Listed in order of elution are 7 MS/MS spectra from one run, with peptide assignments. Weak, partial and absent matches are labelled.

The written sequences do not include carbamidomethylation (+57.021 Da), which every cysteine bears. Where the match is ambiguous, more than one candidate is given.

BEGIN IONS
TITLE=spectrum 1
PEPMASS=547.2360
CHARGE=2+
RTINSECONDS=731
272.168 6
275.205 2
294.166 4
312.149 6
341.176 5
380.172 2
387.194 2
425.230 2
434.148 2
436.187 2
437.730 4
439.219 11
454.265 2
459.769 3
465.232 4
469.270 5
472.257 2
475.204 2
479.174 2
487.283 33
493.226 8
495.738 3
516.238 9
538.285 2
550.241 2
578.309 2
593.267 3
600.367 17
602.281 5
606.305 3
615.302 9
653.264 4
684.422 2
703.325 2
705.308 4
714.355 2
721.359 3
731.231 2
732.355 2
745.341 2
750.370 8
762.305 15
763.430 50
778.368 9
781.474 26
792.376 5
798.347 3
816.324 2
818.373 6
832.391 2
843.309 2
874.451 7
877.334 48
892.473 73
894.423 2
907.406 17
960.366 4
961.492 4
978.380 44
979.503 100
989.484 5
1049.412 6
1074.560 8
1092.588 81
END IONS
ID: GEEYVEDPR [90%]
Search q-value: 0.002; Protein's organism: Periconia digitata
Identified fragments:
  272.168 y2
  387.194 y3
  479.174 b4
  516.238 y4
  615.302 y5
  778.368 y6
  907.406 y7
Probably mixed in: LSEYLPDKK (2+), giving y2 275.205, y4 487.283, b4 493.226, y5 600.367, b5 606.305, y6 763.430, y7 892.473, y8 979.503

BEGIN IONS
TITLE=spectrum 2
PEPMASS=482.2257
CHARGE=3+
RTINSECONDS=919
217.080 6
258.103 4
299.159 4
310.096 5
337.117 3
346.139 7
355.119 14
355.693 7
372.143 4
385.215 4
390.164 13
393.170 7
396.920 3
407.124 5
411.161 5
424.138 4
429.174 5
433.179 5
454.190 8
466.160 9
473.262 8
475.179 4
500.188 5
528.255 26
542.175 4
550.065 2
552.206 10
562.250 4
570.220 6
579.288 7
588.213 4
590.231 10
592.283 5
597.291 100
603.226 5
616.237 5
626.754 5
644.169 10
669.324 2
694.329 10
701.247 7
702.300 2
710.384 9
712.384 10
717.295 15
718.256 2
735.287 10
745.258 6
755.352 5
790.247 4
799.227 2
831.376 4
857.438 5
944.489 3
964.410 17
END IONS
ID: EDQQSFLPDHTK [90%]
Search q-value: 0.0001; Protein's organism: Periconia digitata
Identified fragments:
  217.080 a2
  299.159 y5++
  355.119 b3-H2O
  355.693 y6++
  385.215 y3
  528.255 y9-NH3++
  570.220 b5-H2O
  579.288 y5-H2O
  588.213 b5
  592.283 y10-NH3++
  597.291 y5
  710.384 y6
  717.295 b6-H2O
  718.256 b6-NH3
  735.287 b6
  857.438 y7
  944.489 y8

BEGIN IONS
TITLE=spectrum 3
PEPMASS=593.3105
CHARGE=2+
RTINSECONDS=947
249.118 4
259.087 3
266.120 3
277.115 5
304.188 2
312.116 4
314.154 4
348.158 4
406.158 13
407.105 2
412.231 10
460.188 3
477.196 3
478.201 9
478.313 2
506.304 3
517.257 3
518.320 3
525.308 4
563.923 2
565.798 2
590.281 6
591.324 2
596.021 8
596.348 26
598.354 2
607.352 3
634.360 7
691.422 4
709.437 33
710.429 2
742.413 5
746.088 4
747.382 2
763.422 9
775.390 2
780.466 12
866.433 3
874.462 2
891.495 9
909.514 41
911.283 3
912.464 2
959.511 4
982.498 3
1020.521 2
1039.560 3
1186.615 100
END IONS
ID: FEEALALHQK [99%]
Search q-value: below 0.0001; Protein's organism: Periconia digitata
Identified fragments:
  277.115 b2
  406.158 b3
  412.231 y3
  477.196 b4
  525.308 y4
  590.281 b5
  596.348 y5
  709.437 y6
  780.466 y7
  891.495 y8-H2O
  909.514 y8

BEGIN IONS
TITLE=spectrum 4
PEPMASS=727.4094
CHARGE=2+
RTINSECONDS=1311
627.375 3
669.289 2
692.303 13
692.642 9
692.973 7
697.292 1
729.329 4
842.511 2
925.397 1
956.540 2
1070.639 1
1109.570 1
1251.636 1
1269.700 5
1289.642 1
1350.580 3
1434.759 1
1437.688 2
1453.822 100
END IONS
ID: AIAELNSKPILER [90%]
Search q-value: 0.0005; Protein's organism: Periconia digitata
Identified fragments:
  627.375 y5
  842.511 y7
  956.540 y8
  1269.700 y11

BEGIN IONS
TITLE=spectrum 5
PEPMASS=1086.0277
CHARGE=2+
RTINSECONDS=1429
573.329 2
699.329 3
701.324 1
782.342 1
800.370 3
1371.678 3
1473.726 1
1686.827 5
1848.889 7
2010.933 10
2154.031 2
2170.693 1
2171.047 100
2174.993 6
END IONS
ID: AGDNLDITPSQQTAADQANIK [60%]
Identified fragments:
  573.329 y5
  699.329 b7
  800.370 b8
  1371.678 y13
  2171.047 precursor

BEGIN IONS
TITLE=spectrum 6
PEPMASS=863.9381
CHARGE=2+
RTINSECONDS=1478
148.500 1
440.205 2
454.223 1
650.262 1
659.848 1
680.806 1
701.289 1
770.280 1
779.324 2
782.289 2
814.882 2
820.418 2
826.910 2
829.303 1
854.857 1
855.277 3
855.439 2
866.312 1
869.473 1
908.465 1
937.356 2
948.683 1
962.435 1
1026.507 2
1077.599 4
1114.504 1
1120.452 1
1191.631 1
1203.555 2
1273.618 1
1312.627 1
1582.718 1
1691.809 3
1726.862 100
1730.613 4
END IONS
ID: SATEFNEPNVLHQIK [90%]
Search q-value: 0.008; Protein's organism: Periconia digitata
Identified fragments:
  779.324 b7
  820.418 y14++
  855.439 precursor-NH3++
  1077.599 y9
  1191.631 y10

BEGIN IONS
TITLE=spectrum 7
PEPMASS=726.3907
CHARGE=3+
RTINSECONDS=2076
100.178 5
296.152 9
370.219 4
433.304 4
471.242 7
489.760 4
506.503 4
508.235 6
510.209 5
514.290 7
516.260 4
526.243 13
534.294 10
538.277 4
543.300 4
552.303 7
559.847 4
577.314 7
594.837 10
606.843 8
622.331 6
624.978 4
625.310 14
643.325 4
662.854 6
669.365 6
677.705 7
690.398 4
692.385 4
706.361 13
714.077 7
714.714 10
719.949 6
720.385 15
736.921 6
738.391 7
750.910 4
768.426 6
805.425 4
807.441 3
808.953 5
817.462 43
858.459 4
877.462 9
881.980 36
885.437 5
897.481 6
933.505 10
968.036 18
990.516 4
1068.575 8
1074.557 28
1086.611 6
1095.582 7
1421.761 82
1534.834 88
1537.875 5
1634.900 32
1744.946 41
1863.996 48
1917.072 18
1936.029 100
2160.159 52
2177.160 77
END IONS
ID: ELATEVLPHLPTAVEESTLK [99%]
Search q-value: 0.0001; Protein's organism: Periconia digitata
Identified fragments:
  526.243 b5-H2O
  543.300 b10-H2O++
  552.303 b10++
  577.314 y5
  625.310 b6-H2O
  643.325 b6
  662.854 y12++
  706.361 y6
  720.385 precursor-H2O+++
  738.391 b7-H2O
  805.425 y7
  808.953 y15-NH3++
  817.462 y15++
  858.459 y8-H2O
  881.980 y16++
  968.036 y18++
  990.516 b9
  1074.557 y10
  1421.761 y13
  1534.834 y14
  1744.946 y16-H2O
  1863.996 y17
  2177.160 precursor

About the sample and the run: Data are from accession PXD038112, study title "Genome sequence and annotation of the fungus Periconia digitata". Sample source (organism): Periconia digitata. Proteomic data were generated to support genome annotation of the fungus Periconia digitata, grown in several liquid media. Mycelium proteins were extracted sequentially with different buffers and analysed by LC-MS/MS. Conditions of this sample: strain: Y3 (CNCM I-4278); material: mycelium. Proteolytic enzyme: trypsin. Instrument used: timsTOF Pro.